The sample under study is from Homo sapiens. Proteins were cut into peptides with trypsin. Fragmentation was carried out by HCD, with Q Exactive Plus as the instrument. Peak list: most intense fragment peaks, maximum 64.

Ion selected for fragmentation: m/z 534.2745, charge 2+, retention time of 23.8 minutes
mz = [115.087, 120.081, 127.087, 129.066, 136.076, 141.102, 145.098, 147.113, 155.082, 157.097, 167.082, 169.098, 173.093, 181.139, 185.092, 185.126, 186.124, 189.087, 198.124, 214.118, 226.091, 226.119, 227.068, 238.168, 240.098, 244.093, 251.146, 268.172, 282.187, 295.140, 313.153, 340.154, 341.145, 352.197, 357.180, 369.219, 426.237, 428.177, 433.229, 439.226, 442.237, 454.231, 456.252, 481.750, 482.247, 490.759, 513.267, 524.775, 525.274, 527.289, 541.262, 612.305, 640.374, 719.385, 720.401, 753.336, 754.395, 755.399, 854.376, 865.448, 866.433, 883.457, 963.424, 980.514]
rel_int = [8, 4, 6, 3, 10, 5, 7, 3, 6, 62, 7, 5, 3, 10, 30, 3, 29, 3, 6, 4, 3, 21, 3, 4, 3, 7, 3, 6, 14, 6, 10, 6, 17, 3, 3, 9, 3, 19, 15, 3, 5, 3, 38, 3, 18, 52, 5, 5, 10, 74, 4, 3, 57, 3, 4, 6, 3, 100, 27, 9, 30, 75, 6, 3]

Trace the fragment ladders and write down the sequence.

With a charge of 2+, the precursor at m/z 534.2745 amounts to 1066.534 Da as a neutral molecule.

y-ion ladder, read starting at the C-terminus, from H2O plus a proton (19.018):
y1 181.139: +162.121 = R(+6.02)
y2 268.172: +87.033 = S
y3 369.219: +101.047 = T
y4 456.252: +87.033 = S
y5 527.289: +71.037 = A
y6 640.374: +113.085 = L/I
y7 755.399: +115.025 = D
y8 883.457: +128.058 = Q
y9 980.514: +97.057 = P
Remainder from the last y ion to MH+: 87.03 = S

b-ion series, N-terminus onward, starting at 1.007 (a proton):
b2 185.092: +184.085 = a gap (could be P + S, in either order)
b3 313.153: +128.061 = Q
b4 428.177: +115.024 = D
b5 541.262: +113.085 = L/I
b6 612.305: +71.043 = A

Assigned peptide SPQDLASTSR[Label:13C(6)], theoretical mass 1066.535 Da. The mass differences alone cannot distinguish L from I.

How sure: 99%
Annotated peaks: 181.139: y1, 268.172: y2, 369.219: y3, 456.252: y4, 527.289: y5, 640.374: y6, 755.399: y7, 883.457: y8, 442.237: y8 2+, 980.514: y9, 490.759: y9 2+, 185.092: b2, 313.153: b3, 428.177: b4, 541.262: b5, 612.305: b6, 251.146: y2-NH3, 352.197: y3-NH3, 439.226: y4-NH3, 865.448: y8-H2O, 866.433: y8-NH3, 433.229: y8-H2O 2+, 481.750: y9-H2O 2+, 482.247: y9-NH3 2+, 167.082: b2-H2O, 295.140: b3-H2O, 157.097: a2, 513.267: a5, 525.274: precursor-H2O 2+, 189.087: internal-ST, 198.124: internal-PQ-CO, 226.119: internal-PQ, 244.093: internal-QD, 341.145: internal-PQD, 357.180: internal-QDL, 454.231: internal-PQDL